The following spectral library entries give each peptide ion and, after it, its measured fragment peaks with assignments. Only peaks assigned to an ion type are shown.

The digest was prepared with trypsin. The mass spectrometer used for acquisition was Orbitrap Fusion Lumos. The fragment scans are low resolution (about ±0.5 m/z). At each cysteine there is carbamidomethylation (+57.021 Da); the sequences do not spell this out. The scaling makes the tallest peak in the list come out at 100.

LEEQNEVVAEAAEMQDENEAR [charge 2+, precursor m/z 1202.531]
1263.72 [23] [y11]  1193.49 [43] [precursor-H2O^2]  1121.49 [38] [y9]  992.42 [27] [y8]  861.35 [28] [y7]
842.44 [37] [b7]  743.30 [62] [b6]  733.34 [35] [y6]  726.41 [46] [b6-NH3]  619.32 [29] [y5 isotope]
618.36 [79] [y5]  614.32 [30] [b5]  500.28 [25] [b4]  489.29 [36] [y4]  483.18 [60] [b4-NH3]
372.17 [90] [b3]  246.20 [57] [y2]  243.19 [100] [b2]  215.21 [40] [a2]  175.15 [41] [y1]
Posterior probability: 0.99

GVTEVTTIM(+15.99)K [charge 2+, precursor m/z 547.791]
938.56 [33] [y8]  838.49 [3] [y7 isotope]  837.52 [21] [y7]  819.39 [4] [y7-H2O]  709.43 [5] [y6 isotope]
708.43 [76] [y6]  690.43 [4] [y6-H2O]  610.39 [5] [y5 isotope]  609.40 [74] [y5]  591.38 [3] [y5-H2O]
538.72 [8] [precursor-H2O^2]  508.33 [27] [y4]  468.31 [5] [b5-H2O]  407.28 [18] [y3]  387.23 [15] [b4]
369.29 [18] [b4-H2O]  359.17 [4] [a4]  294.16 [42] [y2]  276.16 [6] [y2-H2O]  258.25 [20] [b3]
240.15 [20] [b3-H2O]  157.07 [38] [b2]  147.13 [9] [y1]  129.17 [100] [a2]
Posterior probability: 0.99

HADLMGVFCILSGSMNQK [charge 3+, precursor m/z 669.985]
1031.45 [29] [b9]  871.42 [40] [b8]  865.38 [31] [y8 isotope]  864.46 [46] [y8]  752.32 [37] [y7 isotope]
751.38 [82] [y7]  725.40 [35] [b7 isotope]  724.43 [79] [b7]  665.36 [26] [y6 isotope]  664.38 [53] [y6]
626.35 [31] [b6 isotope]  625.34 [59] [b6]  607.39 [25] [y5]  436.53 [34] [b8^2]  389.33 [28] [y3]
313.35 [31] [b6^2]  258.28 [28] [y2-NH3]  219.32 [27] [b4^2]  120.30 [100] [F immonium]
Posterior probability: 0.99

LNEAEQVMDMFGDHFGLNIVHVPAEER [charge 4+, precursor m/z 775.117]
1207.31 [7] [y21^2]  1157.74 [17] [y20^2]  1091.93 [8] [y19^2]  969.18 [14] [y17^2]  936.56 [13] [y8]
895.51 [13] [y16^2]  867.18 [6] [y15^2]  838.46 [12] [y7 isotope]  837.49 [42] [y7]  809.46 [13] [y14^2 or b14^2]
805.43 [10] [y21^3]  772.30 [18] [y20^3]  741.25 [12] [y13^2 or b13^2]  728.56 [8] [y19^3]  700.39 [24] [y6]
690.08 [7] [y18^3]  667.56 [6] [y12^2]  602.36 [18] [y5 isotope]  601.37 [100] [y5]  557.31 [6] [b5]
458.31 [8] [b8^2]  428.27 [10] [b4]  419.38 [13] [y7^2]  411.27 [11] [b4-NH3]  357.23 [23] [b3]
340.21 [12] [b3-NH3]  339.25 [8] [b3-H2O]  329.24 [17] [a3]  304.24 [18] [y2]  228.22 [41] [b2]
211.22 [16] [b2-NH3]  200.21 [15] [a2]  175.18 [12] [y1]  110.16 [19] [H immonium]
Posterior probability: 0.99

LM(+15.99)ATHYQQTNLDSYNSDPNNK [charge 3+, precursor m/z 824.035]
1154.54 [6] [y10 isotope]  1153.55 [12] [y10]  1038.47 [17] [y9]  989.54 [12] [b8]  951.45 [9] [y8]
862.46 [6] [b7 isotope]  861.47 [15] [b7]  789.42 [9] [y7 isotope]  788.50 [21] [y7]  771.46 [6] [y7-NH3]
751.57 [5] [b13-H2O^2]  734.47 [5] [b6 isotope]  733.51 [9] [b6]  674.37 [14] [y6]  659.57 [9] [b11^2]
650.38 [5] [b11-H2O^2]  602.77 [8] [b10^2]  587.42 [9] [y5]  545.94 [10] [b9^2]  495.46 [9] [b8^2]
473.34 [21] [y4 isotope]  472.36 [100] [y4]  455.31 [20] [y4-NH3]  454.40 [7] [y4-H2O]  431.26 [5] [b7^2]
375.41 [10] [y3]  261.24 [30] [y2 or b2]  136.15 [18] [Y immonium]  129.16 [8] [y1-H2O]
Posterior probability: 0.99